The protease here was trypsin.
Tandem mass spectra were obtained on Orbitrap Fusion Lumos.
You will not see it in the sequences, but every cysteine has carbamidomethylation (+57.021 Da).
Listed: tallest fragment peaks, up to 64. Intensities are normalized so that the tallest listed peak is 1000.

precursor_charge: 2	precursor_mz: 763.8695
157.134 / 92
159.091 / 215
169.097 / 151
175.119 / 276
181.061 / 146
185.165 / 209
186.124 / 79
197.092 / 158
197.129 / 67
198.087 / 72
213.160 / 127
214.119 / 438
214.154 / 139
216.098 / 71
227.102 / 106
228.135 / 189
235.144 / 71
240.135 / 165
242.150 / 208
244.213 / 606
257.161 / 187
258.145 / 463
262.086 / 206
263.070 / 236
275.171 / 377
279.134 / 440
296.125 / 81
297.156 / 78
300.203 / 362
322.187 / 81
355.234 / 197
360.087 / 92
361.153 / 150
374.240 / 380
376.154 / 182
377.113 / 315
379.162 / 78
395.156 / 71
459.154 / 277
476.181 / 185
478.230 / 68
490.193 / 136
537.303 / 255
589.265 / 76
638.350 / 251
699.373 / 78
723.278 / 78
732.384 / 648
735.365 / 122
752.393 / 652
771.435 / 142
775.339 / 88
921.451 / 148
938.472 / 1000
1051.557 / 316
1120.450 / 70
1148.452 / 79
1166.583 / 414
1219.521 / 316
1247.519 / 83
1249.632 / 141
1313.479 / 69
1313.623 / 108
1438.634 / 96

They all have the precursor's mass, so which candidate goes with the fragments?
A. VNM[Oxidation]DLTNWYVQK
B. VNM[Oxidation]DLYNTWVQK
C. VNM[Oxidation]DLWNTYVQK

Candidate C. Matches (b and y ions) = 11 for A, 10 for B and 14 for C.

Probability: 0.99
Labelled peaks: 159.091: W immonium, 186.124: a2, 197.092: b2-NH3, 198.087: NT-H2O internal, 214.119: b2, 216.098: NT internal, 228.135: VQ internal, 257.161: y2-H2O, 258.145: y2-NH3, 262.086: NM[Oxidation] internal, 263.070: M[Oxidation]D internal, 275.171: y2, 297.156: b3-CH4SO, 361.153: b3, 374.240: y3, 376.154: M[Oxidation]DL internal, 377.113: NM[Oxidation]D internal, 379.162: NTY internal, 459.154: b4-NH3, 476.181: b4, 478.230: NTYV internal, 490.193: NM[Oxidation]DL internal, 537.303: y4, 589.265: b5, 638.350: y5, 735.365: y6-NH3, 752.393: y6, 775.339: b6, 921.451: y7-NH3, 938.472: y7, 1051.557: y8, 1166.583: y9, 1313.623: y10